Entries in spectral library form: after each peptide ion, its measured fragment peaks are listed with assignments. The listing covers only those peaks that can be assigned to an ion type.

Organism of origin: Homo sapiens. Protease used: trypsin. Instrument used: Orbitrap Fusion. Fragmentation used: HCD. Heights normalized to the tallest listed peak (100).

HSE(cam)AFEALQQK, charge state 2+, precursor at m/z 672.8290
147.113[41] = y1
225.099[30] = b2
242.151[10] = internal LQ
257.162[42] = y2-H2O
258.146[36] = y2-NH3
275.173[22] = y2
385.221[13] = y3-H2O
386.204[23] = y3-NH3
403.232[10] = y3
411.164[12] = b3
482.201[17] = b4
516.317[11] = y4
587.357[10] = y5
629.270[20] = b5
663.829[26] = p-H2O++
664.323[34] = p-NH3++
758.314[55] = b6
801.355[10] = a7
829.351[100] = b7
914.443[16] = a8
934.506[12] = y8
942.437[74] = b8
1042.504[10] = a9
1070.502[66] = b9
1120.568[15] = y9
1198.552[12] = b10
1207.601[23] = y10
Match confidence: fairly confident, 90%